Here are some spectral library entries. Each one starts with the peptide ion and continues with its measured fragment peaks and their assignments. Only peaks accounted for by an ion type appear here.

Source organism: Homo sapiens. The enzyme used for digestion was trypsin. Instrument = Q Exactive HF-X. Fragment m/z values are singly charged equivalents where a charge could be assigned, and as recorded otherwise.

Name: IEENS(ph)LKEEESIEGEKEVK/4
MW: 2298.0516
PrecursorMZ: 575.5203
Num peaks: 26
215.139 47 a2
231.097 7 int EE-CO
241.081 10 int EE-H2O
243.134 28 b2
246.181 28 y2
259.092 7 int EE
357.213 6 y3-H2O
444.208 11 int EGEK
503.317 11 y4
509.775 6 y9²⁺
555.239 9 b5-H3PO4
689.384 74 y6
767.380 12 y13²⁺
800.417 39 y7-H2O
818.426 100 y7
858.439 5 y15-H3PO4²⁺
931.517 9 y8
1018.543 16 y9
1264.495 7 b10-NH3
1405.681 10 y12
1715.870 7 y15-H3PO4
1829.913 16 y16-H3PO4
1958.964 12 y17-H3PO4
2038.927 23 y17-H2O
2088.001 21 y18-H3PO4
2167.968 33 y18-H2O
Confidence in the match: 0.99